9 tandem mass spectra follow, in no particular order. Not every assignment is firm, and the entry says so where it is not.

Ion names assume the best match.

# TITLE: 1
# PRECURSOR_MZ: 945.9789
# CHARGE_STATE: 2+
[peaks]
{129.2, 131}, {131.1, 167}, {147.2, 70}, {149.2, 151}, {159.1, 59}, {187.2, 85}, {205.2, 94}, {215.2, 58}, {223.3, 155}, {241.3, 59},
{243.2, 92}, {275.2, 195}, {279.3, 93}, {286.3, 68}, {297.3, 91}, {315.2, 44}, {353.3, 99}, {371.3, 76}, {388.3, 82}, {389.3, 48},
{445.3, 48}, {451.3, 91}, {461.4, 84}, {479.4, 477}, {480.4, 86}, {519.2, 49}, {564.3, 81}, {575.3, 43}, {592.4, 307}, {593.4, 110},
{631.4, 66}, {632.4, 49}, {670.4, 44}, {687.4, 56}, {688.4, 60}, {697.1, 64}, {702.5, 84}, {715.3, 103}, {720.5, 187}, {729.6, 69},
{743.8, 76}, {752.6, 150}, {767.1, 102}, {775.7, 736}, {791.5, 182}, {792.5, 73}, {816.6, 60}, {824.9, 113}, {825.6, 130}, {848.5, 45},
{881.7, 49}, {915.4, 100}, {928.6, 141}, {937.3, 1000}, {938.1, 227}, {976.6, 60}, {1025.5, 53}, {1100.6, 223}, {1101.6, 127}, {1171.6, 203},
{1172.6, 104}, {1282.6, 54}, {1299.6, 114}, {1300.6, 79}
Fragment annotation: 147.2 -> y1 +K; 275.2 -> y3 +GA; 388.3 -> y4 +I; 687.4 -> y7 +GNQ; 915.4 -> y8 +C[+125.0477]; 1100.6 -> y10 +GQ; 1171.6 -> y11 +A; 1299.6 -> y12 +Q; 775.7 -> y14^2 +HI; 824.9 -> y15^2 +V; 881.7 -> y16^2 +I; 243.2 -> b2 +EI; 479.4 -> b4 +VH; 592.4 -> b5 +I; 720.5 -> b6 +Q; 791.5 -> b7 +A; 848.5 -> b8 +G; 976.6 -> b9 +Q; 631.4 -> b11^2 +C[+125.0477]G; 688.4 -> b12^2 +N; 752.6 -> b13^2 +Q; 129.2 -> y1-H2O; 371.3 -> y4-NH3; 670.4 -> y7-NH3; 1025.5 -> y9-H2O; 1282.6 -> y12-NH3; 461.4 -> b4-H2O; 575.3 -> b5-NH3; 702.5 -> b6-H2O; 215.2 -> a2; 451.3 -> a4; 564.3 -> a5; 937.3 -> precursor-H2O^2; 480.4 -> b4 13C; 593.4 -> b5 13C; 792.5 -> b7 13C; 1101.6 -> y10 13C; 1172.6 -> y11 13C; 1300.6 -> y12 13C
Likeliest peptide: EIVHIQAGQC[+125.0477]GNQIGAK (tentative) or EIVHLQAGQC[+125.0477]GNQIGAK (tentative)

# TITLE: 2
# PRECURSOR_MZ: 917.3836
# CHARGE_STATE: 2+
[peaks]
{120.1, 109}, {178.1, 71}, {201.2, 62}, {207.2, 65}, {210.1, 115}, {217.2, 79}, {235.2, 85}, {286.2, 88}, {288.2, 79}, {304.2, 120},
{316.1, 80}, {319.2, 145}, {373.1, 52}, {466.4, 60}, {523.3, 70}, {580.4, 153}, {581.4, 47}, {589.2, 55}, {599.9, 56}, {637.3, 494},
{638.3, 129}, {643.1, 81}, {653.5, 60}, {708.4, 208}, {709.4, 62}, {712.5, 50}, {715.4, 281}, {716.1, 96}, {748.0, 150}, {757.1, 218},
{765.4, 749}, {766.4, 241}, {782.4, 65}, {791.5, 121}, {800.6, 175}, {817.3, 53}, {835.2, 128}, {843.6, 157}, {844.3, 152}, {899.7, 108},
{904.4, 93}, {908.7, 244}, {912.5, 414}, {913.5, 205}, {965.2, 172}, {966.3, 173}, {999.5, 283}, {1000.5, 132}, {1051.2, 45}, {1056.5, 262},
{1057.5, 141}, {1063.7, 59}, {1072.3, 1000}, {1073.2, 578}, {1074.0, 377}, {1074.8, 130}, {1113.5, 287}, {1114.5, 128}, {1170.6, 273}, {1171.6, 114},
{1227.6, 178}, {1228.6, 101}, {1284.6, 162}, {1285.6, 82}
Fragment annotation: 319.2 -> y3 +GSR; 466.4 -> y4 +F; 523.3 -> y5 +G; 580.4 -> y6 +G; 637.3 -> y7 +G; 708.4 -> y8 +A; 765.4 -> y9 +G; 912.5 -> y10 +F; 999.5 -> y11 +S; 1056.5 -> y12 +G; 1113.5 -> y13 +G; 1170.6 -> y14 +G; 1227.6 -> y15 +G; 1284.6 -> y16 +G; 757.1 -> y17^2 +C[+125.0477]; 800.6 -> y18^2 +S; 235.2 -> b2 +FS; 748.0 -> y17-H2O^2; 791.5 -> y18-H2O^2; 217.2 -> b2-H2O; 304.2 -> b3-H2O; 589.2 -> b5-H2O; 817.3 -> b9-H2O; 904.4 -> b10-H2O; 207.2 -> a2; 908.7 -> precursor-H2O^2; 581.4 -> y6 13C; 638.3 -> y7 13C; 709.4 -> y8 13C; 766.4 -> y9 13C; 913.5 -> y10 13C; 1000.5 -> y11 13C; 1057.5 -> y12 13C; 1114.5 -> y13 13C; 1171.6 -> y14 13C; 1228.6 -> y15 13C; 1285.6 -> y16 13C
Likeliest peptide: FSSC[+125.0477]GGGGGSFGAGGGFGSR (good)
Protein: Keratin, type II cytoskeletal 1 (KRT1, P04264)

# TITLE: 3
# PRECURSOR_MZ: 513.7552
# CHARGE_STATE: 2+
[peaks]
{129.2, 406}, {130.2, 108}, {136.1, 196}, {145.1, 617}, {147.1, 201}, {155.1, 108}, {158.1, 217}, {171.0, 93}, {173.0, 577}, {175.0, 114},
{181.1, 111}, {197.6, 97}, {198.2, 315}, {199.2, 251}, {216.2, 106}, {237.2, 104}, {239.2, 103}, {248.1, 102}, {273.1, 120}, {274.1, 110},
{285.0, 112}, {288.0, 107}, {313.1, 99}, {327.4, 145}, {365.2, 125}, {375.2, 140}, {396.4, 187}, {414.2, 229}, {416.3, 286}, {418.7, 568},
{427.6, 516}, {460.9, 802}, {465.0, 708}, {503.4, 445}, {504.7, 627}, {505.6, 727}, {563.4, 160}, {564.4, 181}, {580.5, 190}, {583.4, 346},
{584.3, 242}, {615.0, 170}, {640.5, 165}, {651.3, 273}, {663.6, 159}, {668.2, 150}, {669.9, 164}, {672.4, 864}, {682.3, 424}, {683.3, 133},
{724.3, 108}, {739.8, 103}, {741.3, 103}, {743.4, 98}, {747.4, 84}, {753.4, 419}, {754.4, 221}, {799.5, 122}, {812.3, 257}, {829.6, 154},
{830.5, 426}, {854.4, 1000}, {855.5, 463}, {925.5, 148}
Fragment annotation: 147.1 -> y1 +K; 375.2 -> y2 +C[+125.0477]; 583.4 -> y4 +AH; 682.3 -> y5 +V; 753.4 -> y6 +A; 854.4 -> y7 +T; 427.6 -> y7^2; 925.5 -> y8 +A; 173.0 -> b2 +TA; 129.2 -> y1-H2O; 155.1 -> b2-H2O; 145.1 -> a2; 504.7 -> precursor-H2O^2; 505.6 -> precursor-NH3^2; 683.3 -> y5 13C; 754.4 -> y6 13C; 855.5 -> y7 13C
Likeliest peptide: TATAVAHC[+125.0477]K (good)
Protein: Small ribosomal subunit protein uS9 (RPS16, P62249)

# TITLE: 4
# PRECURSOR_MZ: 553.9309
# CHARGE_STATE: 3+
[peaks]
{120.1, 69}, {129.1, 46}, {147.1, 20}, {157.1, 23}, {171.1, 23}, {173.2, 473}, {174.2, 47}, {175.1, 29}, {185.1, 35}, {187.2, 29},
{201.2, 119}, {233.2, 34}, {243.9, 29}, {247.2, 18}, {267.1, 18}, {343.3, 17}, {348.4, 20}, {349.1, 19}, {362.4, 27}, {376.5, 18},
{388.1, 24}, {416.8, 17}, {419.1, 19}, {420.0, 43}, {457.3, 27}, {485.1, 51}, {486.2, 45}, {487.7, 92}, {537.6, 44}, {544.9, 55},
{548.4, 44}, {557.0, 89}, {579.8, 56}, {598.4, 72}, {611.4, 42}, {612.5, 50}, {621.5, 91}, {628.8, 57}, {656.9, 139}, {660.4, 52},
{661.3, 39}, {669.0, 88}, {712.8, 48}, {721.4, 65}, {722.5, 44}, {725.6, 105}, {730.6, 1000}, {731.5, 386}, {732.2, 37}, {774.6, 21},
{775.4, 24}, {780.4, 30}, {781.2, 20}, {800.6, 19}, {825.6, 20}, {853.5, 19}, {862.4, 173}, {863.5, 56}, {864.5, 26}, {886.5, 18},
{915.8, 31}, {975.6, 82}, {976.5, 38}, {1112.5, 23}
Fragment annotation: 660.4 -> y4; 775.4 -> y5 +D; 862.4 -> y6 +S; 975.6 -> y7 +I; 1112.5 -> y8 +H; 557.0 -> y8^2; 621.5 -> y9^2 +E; 656.9 -> y10^2 +A; 730.6 -> y11^2 +F; 201.2 -> b2 +TV; 348.4 -> b3 +F; 157.1 -> y1-H2O; 173.2 -> a2; 120.1 -> immonium F; 863.5 -> y6 13C; 976.5 -> y7 13C
Likeliest peptide: TVFAEHISDEC[+125.0477]KR (good)
Protein: Large ribosomal subunit protein uL3 (RPL3, P39023)

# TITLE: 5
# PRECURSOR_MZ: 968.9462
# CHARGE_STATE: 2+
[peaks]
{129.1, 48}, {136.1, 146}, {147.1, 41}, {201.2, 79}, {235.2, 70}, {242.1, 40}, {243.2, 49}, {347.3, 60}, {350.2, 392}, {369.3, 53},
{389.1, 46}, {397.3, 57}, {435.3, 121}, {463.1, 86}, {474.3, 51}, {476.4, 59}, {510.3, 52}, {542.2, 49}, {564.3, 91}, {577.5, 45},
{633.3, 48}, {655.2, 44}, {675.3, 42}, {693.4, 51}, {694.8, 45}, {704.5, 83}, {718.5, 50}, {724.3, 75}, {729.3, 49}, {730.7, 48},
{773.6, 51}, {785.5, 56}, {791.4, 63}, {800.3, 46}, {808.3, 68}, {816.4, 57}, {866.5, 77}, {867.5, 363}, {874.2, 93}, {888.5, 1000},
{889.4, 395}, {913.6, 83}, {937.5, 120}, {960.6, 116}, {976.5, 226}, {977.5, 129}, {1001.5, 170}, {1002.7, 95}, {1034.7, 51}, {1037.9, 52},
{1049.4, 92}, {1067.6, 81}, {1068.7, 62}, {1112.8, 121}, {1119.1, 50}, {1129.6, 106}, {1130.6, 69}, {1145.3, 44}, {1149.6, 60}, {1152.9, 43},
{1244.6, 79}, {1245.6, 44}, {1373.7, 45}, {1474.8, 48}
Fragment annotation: 147.1 -> y1 +K; 347.3 -> y3 +SL; 476.4 -> y4 +E; 704.5 -> y5 +C[+125.0477]; 791.4 -> y6 +S; 888.5 -> y7 +P; 1001.5 -> y8 +L; 1129.6 -> y9 +Q; 1244.6 -> y10 +D; 1373.7 -> y11 +E; 1474.8 -> y12 +T; 235.2 -> b2 +YA; 350.2 -> b3 +D; 463.1 -> b4 +L; 564.3 -> b5 +T; 693.4 -> b6 +E; 808.3 -> b7 +D; 1049.4 -> b9 +QL; 129.1 -> y1-H2O; 243.2 -> y2-NH3; 675.3 -> b6-H2O; 435.3 -> a4; 889.4 -> y7 13C; 1002.7 -> y8 13C; 1130.6 -> y9 13C; 1245.6 -> y10 13C
Likeliest peptide: YADLTEDQLPSC[+125.0477]ESLK (good)
Protein: Phosphoglycerate mutase 1 (PGAM1, P18669)

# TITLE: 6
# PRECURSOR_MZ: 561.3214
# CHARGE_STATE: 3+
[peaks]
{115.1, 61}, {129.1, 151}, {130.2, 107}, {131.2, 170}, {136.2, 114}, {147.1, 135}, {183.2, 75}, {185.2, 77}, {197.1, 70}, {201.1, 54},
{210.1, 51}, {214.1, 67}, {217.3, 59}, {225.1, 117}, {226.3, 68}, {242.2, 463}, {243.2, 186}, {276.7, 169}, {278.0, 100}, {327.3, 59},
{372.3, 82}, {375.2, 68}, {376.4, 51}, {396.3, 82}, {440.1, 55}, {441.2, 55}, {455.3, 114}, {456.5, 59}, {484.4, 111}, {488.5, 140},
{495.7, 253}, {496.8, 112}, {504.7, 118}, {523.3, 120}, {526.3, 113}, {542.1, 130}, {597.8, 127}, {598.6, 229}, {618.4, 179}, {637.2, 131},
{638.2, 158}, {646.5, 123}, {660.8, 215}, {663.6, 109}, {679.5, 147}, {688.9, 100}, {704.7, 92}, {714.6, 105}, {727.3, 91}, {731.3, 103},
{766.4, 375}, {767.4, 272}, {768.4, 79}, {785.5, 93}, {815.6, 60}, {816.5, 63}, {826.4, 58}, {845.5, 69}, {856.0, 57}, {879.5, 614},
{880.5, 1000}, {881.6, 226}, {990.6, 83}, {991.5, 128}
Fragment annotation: 147.1 -> y1 +K; 278.0 -> y2 +M; 488.5 -> y4 +PL; 714.6 -> y6 +II; 815.6 -> y7 +T; 214.1 -> b2 +RG; 327.3 -> b3 +L; 455.3 -> b4 +K; 276.7 -> b5^2 +P; 597.8 -> b10^2; 646.5 -> b11^2 +P; 197.1 -> b2-NH3; 129.1 -> a1 or y1-H2O
Likeliest peptide: RGLKPSC[+125.0477]TIIPLMK (good)
Protein: Fatty acid synthase (FASN, P49327)

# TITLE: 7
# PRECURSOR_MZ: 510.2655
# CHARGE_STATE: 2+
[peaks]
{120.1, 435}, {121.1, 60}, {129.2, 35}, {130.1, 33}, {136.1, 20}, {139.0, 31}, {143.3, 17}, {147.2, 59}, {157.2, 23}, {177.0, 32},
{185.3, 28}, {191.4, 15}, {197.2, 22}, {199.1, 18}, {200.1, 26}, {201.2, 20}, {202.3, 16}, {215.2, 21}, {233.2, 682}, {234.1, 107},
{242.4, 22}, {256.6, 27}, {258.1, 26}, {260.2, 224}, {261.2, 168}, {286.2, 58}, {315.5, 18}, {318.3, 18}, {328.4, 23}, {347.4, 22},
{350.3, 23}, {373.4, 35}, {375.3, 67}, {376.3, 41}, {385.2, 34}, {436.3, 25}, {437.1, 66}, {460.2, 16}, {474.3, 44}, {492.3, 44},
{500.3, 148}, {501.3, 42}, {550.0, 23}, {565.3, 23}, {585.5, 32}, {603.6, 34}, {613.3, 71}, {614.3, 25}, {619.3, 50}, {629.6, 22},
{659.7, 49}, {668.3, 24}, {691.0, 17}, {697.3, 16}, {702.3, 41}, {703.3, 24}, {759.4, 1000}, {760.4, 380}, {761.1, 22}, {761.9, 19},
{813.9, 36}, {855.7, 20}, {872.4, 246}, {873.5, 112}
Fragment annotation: 147.2 -> y1 +K; 260.2 -> y2 +I; 375.3 -> y3 +D; 474.3 -> y4 +V; 702.3 -> y5 +C[+125.0477]; 759.4 -> y6 +G; 872.4 -> y7 +L; 261.2 -> b2 +FL; 129.2 -> y1-H2O; 233.2 -> a2; 703.3 -> y5 13C
Likeliest peptide: FLGC[+125.0477]VDIK (good)
Protein: 26S proteasome non-ATPase regulatory subunit 13 (PSMD13, Q9UNM6)

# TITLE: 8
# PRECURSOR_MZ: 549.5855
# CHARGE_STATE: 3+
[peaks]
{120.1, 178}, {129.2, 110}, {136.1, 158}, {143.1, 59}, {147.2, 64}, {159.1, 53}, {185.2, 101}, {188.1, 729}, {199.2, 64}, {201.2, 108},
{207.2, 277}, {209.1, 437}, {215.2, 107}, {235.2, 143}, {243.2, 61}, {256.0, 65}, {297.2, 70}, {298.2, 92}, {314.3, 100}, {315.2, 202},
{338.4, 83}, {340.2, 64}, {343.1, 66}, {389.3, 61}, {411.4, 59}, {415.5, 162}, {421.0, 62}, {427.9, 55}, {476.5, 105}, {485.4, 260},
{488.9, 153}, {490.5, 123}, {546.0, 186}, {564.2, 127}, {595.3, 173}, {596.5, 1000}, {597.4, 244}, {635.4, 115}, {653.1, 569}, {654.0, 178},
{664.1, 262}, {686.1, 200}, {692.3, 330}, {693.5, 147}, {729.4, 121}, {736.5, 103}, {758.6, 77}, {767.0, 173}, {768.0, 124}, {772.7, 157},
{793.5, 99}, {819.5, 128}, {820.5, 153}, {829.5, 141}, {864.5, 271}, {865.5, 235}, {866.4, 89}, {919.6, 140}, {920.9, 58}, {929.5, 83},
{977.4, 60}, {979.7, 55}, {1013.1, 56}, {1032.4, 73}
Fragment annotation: 389.3 -> y3 +LTR; 635.4 -> y5 +MD; 692.3 -> y6 +G; 829.5 -> y7 +H; 415.5 -> y7^2; 488.9 -> y8^2 +F; 546.0 -> y9^2 +N; 596.5 -> y10^2 +T; 653.1 -> y11^2 +L; 767.0 -> y12^2 +C[+125.0477]; 343.1 -> b2 +NC[+125.0477]; 315.2 -> a2; 120.1 -> immonium F; 693.5 -> y6 13C
Likeliest peptide: NC[+125.0477]LTNFHGMDLTR (good)
Protein: Small ribosomal subunit protein eS1 (RPS3A, P61247)

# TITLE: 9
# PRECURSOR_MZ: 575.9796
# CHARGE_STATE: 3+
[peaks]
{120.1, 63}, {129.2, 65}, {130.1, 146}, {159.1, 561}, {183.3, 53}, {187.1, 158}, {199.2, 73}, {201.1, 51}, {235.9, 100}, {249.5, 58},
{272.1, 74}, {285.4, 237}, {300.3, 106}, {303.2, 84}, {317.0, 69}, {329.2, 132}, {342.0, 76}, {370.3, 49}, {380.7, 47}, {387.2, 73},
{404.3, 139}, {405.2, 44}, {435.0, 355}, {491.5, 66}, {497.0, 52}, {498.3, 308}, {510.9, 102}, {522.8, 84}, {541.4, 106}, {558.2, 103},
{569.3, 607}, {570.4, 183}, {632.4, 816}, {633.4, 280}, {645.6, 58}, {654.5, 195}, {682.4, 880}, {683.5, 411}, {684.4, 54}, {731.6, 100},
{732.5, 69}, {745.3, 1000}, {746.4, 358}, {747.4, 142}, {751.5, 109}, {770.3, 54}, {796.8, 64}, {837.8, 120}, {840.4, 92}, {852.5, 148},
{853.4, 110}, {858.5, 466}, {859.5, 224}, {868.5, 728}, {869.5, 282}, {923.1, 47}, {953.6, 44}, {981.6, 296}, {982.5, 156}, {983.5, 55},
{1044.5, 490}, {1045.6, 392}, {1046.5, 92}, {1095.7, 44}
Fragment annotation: 303.2 -> y3 +GAR; 404.3 -> y4 +T; 632.4 -> y5 +C[+125.0477]; 745.3 -> y6 +L; 858.5 -> y7 +L; 1044.5 -> y8 +W; 522.8 -> y8^2; 370.3 -> b3 +RVN; 498.3 -> b4 +Q; 569.3 -> b5 +A; 285.4 -> b5^2; 682.4 -> b6 +I; 868.5 -> b7 +W; 435.0 -> b7^2; 981.6 -> b8 +L; 491.5 -> b8^2; 387.2 -> y4-NH3; 129.2 -> a1; 541.4 -> a5; 654.5 -> a6; 159.1 -> immonium W; 405.2 -> y4 13C; 570.4 -> b5 13C; 633.4 -> y5 13C; 683.5 -> b6 13C; 746.4 -> y6 13C; 859.5 -> y7 13C; 869.5 -> b7 13C; 982.5 -> b8 13C; 1045.6 -> y8 13C
Likeliest peptide: RVNQAIWLLC[+125.0477]TGAR (good)
Protein: Small ribosomal subunit protein uS7 (RPS5, P46782)

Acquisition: Sample source (organism): Homo sapiens. Cleavage enzyme: trypsin. MS2 resolution: low (0.5 m/z tolerance).